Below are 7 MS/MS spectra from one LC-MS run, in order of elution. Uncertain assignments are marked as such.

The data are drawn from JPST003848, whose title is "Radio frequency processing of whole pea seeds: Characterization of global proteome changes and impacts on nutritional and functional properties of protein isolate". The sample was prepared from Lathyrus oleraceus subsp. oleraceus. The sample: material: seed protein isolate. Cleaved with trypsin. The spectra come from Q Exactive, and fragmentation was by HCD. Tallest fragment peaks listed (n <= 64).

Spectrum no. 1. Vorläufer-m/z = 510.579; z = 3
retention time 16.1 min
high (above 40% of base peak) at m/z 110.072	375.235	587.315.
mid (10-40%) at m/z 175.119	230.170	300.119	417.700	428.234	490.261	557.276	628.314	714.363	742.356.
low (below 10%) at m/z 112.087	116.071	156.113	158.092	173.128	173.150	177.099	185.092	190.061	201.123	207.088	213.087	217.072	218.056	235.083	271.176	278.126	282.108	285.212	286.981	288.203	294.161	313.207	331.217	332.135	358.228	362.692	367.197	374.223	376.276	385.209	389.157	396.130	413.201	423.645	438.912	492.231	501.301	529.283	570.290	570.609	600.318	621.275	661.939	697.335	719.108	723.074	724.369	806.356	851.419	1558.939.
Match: [TMT6plex]-M[Oxidation]DEANHPDSIR
Match confidence: 0.99
Modifications: a TMT 6/10/11-plex tag on the N-terminus and oxidation on M1
Formula: C59[13C]4H101N18[15N]O23S
Theoretical neutral mass: 1528.7143 Da
Share of listed intensity explained: 78%
Protein's organism: Pisum sativum
Ions assigned:
110.072,H immonium
112.087,R-NH3 immonium
158.092,y1-NH3
173.128,internal-SI-CO
175.119,y1
185.092,internal-PD-CO
201.123,internal-SI
213.087,internal-PD
230.170,intact tag
271.176,y2-NH3
282.108,internal-PDS-H2O
288.203,y2
294.161,y5^2
300.119,internal-PDS
362.692,y6^2
375.235,y3
413.201,internal-PDSI
428.234,b2-CH4SO
490.261,y4
492.231,b2
557.276,b3-CH4SO
570.290,y5-NH3
587.315,y5
621.275,b3
628.314,b4-CH4SO
724.369,y6
742.356,b5-CH4SO
806.356,b5

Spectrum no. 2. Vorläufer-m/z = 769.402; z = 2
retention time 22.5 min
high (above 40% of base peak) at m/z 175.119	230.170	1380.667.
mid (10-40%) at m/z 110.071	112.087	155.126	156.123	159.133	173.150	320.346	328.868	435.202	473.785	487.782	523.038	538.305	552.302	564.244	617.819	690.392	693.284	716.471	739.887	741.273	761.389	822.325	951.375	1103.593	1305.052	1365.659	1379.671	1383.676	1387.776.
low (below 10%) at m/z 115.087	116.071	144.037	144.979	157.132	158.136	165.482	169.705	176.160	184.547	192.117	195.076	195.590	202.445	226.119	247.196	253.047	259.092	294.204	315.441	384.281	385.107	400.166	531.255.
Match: [TMT6plex]-K[TMT6plex]EEEEMER
Match confidence: 0.99
Modifications: a TMT 6/10/11-plex tag on the N-terminus and a TMT 6/10/11-plex tag on K1
Formula: C58[13C]8H110N14[15N]2O23S
Theoretical neutral mass: 1536.7860 Da
Share of listed intensity explained: 44%
Protein's organism: Pisum sativum
Ions assigned:
112.087,R-NH3 immonium
175.119,y1
230.170,intact tag
435.202,y3
487.782,b4^2
552.302,b5^2
564.244,y4
617.819,b6^2
693.284,y5
716.471,b2
822.325,y6
951.375,y7
1103.593,b5

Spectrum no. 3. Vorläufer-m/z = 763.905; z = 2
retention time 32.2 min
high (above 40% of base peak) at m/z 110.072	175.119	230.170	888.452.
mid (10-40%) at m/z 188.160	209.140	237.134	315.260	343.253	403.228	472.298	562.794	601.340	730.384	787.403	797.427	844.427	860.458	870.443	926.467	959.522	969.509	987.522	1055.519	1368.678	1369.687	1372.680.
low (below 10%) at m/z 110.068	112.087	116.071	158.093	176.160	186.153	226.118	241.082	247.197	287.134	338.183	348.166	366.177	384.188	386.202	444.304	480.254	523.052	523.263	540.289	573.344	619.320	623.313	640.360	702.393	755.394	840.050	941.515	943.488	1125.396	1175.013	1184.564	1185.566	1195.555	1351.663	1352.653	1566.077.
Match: [TMT6plex]-LEEEGTVHVER
Match confidence: 0.99
Modifications: a TMT 6/10/11-plex tag on the N-terminus
Formula: C62[13C]4H108N17[15N]O23
Theoretical neutral mass: 1525.7939 Da
Share of listed intensity explained: 77%
Protein's organism: Pisum sativum
Ions assigned:
110.072,H immonium
112.087,R-NH3 immonium
158.093,y1-NH3
175.119,y1
209.140,internal-VH-CO
230.170,intact tag
237.134,internal-VH
287.134,y2-NH3
315.260,a1
338.183,internal-TVH
343.253,b1
348.166,internal-HVE-H2O
366.177,internal-HVE
386.202,y3-NH3
403.228,y3
444.304,a2
472.298,b2
523.263,y4-NH3
540.289,y4
562.794,b8^2
573.344,a3
601.340,b3
730.384,b4
755.394,p-NH3^2
787.403,b5
797.427,y7
860.458,a6
870.443,b6-H2O
888.452,b6
926.467,y8
959.522,a7
969.509,b7-H2O
987.522,b7
1055.519,y9
1184.564,y10
1185.566,y10 iso1

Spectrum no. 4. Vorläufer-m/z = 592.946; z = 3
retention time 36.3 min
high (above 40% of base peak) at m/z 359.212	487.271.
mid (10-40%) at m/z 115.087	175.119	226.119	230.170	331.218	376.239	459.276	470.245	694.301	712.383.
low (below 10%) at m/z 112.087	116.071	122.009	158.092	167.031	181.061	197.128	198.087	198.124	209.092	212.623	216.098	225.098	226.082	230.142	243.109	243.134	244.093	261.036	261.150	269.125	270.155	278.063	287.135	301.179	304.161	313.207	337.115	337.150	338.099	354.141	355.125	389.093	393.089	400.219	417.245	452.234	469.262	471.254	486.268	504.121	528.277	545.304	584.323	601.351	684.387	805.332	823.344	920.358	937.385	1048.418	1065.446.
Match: [+229.1629]-EQPQQNEC[+45.9877]QLER
Match confidence: 0.90
Ions assigned:
112.087,R-NH3 immonium
158.092,y1-NH3
175.119,y1
198.124,internal-QP-CO
216.098,internal-NE-CO
226.082,internal-NE-H2O
226.119,internal-QP
230.170,intact tag
243.109,internal-QN
243.134,internal-LE
244.093,internal-NE
278.063,internal-C[+45.9877]Q
287.135,y2-NH3
304.161,y2
331.218,a1
359.212,b1
393.089,internal-NEC[+45.9877]
400.219,y3-NH3
417.245,y3
459.276,a2
469.262,b2-H2O
470.245,b2-NH3
487.271,b2
528.277,y4-NH3
545.304,y4
584.323,b3
684.387,a4
694.301,y5
712.383,b4
805.332,y6-H2O
823.344,y6
920.358,y7-NH3
937.385,y7
1048.418,y8-NH3
1065.446,y8

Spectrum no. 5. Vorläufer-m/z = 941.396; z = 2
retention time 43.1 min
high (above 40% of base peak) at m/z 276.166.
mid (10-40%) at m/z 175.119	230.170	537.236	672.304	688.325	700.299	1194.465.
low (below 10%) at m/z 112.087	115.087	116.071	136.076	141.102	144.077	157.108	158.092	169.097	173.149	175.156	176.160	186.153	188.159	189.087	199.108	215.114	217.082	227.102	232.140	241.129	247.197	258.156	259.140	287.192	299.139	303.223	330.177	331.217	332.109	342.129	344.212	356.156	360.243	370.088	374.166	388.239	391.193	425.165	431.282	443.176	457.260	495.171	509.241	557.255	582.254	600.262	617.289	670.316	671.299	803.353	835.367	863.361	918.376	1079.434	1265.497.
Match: [+229.1629]-TGC[+45.9877]YYTDDAPEDTR
Match confidence: 0.90
Protein's organism: Pisum sativum
Ions assigned:
112.087,R-NH3 immonium
136.076,Y immonium
141.102,internal-AP-CO
157.108,y1-H2O
158.092,y1-NH3
169.097,internal-AP
175.119,y1
189.087,internal-TD-CO
199.108,internal-PE-CO
217.082,internal-TD
227.102,internal-PE
230.170,intact tag
258.156,y2-H2O
259.140,y2-NH3
276.166,y2
303.223,a1
331.217,b1
332.109,internal-TDD
342.129,internal-PED
360.243,a2
370.088,internal-GC[+45.9877]Y
374.166,y3-NH3
388.239,b2
391.193,y3
443.176,internal-PEDT
495.171,internal-YTDD
509.241,a3
537.236,b3
600.262,y5-NH3
617.289,y5
670.316,y6-H2O
671.299,y6-NH3
672.304,a4
688.325,y6
700.299,b4
803.353,y7
835.367,a5
863.361,b5
918.376,y8
1079.434,b7
1194.465,b8
1265.497,b9

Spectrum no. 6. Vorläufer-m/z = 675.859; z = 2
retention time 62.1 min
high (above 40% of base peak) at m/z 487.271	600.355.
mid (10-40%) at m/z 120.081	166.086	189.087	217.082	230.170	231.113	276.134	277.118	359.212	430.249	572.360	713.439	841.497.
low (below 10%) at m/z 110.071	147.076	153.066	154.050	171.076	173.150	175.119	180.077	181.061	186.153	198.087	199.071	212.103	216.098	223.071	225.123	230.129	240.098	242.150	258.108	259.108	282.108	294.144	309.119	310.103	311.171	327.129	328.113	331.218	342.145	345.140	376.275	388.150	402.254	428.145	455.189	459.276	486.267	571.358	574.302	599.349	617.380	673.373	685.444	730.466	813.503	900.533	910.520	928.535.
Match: [TMT6plex]-EAGLLQSEQF
Match confidence: 0.99
Modifications: a TMT 6/10/11-plex tag on the N-terminus
Formula: C57[13C]4H96N13[15N]O20
Theoretical neutral mass: 1349.7030 Da
Share of listed intensity explained: 85%
Protein's organism: Pisum sativum
Ions assigned:
120.081,F immonium
166.086,y1
189.087,internal-SE-CO
198.087,internal-QS-H2O
199.071,internal-SE-H2O
216.098,internal-QS
217.082,internal-SE
230.170,intact tag
240.098,internal-EQ-H2O
242.150,internal-LQ
258.108,internal-EQ
276.134,y2-H2O
277.118,y2-NH3
294.144,y2
327.129,internal-QSE-H2O
331.218,a1
345.140,internal-QSE
359.212,b1
402.254,a2
430.249,b2
459.276,a3
487.271,b3
572.360,a4
600.355,b4
685.444,a5
713.439,b5
813.503,a6
841.497,b6
900.533,a7
910.520,b7-H2O
928.535,b7

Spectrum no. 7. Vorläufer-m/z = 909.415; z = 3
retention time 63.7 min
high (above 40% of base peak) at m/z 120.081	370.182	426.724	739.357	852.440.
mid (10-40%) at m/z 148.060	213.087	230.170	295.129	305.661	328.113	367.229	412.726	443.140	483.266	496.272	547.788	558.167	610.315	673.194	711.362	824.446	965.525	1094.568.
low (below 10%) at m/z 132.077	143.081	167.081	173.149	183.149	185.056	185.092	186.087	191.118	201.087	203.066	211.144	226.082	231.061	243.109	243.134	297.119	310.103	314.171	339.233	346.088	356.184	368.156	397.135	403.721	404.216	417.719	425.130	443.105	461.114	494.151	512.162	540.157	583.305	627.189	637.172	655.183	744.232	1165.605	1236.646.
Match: [TMT6plex]-HENEILEAANQPLPDDDDDAFE
Match confidence: 0.50
Other candidates: [TMT6plex]-HENEIIEAANQPLPDDDDDAFE [0.50]
Ions assigned (top candidate):
120.081,F immonium
143.081,internal-AA
148.060,y1
183.149,internal-PL-CO
185.092,internal-PD-CO
186.087,internal-AN
201.087,internal-EA
203.066,internal-DD-CO
211.144,internal-PL
213.087,internal-PD
230.170,intact tag
231.061,internal-DD
243.109,internal-NQ
243.134,internal-EI
295.129,y2
305.661,b3^2
314.171,internal-LEA
328.113,internal-PDD
339.233,a1
346.088,internal-DDD
367.229,b1
370.182,b4^2
417.719,b5-H2O^2
426.724,b5^2
443.140,internal-PDDD
461.114,internal-DDDD
483.266,b6^2
496.272,b2
547.788,b7^2
558.167,internal-PDDDD
583.305,b8^2
610.315,b3
673.194,internal-PDDDDD
711.362,a4
739.357,b4
824.446,a5
852.440,b5
965.525,b6
1094.568,b7
1165.605,b8
1236.646,b9